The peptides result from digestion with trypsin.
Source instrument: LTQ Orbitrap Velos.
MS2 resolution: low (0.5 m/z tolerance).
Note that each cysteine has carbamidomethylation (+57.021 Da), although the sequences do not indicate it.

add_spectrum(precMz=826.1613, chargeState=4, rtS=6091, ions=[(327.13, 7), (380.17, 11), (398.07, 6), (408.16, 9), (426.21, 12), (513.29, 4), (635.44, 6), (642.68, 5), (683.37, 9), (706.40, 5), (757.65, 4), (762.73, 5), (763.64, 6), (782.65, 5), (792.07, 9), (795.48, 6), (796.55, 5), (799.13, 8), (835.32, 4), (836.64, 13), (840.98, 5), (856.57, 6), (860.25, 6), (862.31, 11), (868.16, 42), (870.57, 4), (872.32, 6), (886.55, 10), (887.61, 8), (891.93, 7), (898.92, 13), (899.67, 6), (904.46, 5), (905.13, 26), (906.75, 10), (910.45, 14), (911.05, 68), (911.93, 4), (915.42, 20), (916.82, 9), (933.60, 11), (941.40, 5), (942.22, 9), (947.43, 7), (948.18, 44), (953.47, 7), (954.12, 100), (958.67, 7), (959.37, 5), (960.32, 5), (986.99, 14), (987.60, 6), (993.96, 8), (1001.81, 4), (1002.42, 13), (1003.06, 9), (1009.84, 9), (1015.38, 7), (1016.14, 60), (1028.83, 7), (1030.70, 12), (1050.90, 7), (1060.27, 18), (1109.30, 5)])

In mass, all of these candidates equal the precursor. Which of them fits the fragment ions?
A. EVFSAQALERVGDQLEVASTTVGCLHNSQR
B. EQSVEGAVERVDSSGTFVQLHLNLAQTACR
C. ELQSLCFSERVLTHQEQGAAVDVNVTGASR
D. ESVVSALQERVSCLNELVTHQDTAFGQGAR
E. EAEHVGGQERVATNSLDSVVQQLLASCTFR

B, peptide EQSVEGAVERVDSSGTFVQLHLNLAQTACR.

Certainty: 99%
Ions assigned: b3-H2O 327.13; b4-H2O 426.21; y5 635.44; b7-H2O 683.37; y6 706.40; y21+++ 792.07; y23+++ 868.16; y15++ 886.55; y8-H2O or y16++ 915.42; y8 933.60; y17++ 958.67; y18++ 1002.42; b20++ 1060.27; y20++ 1109.30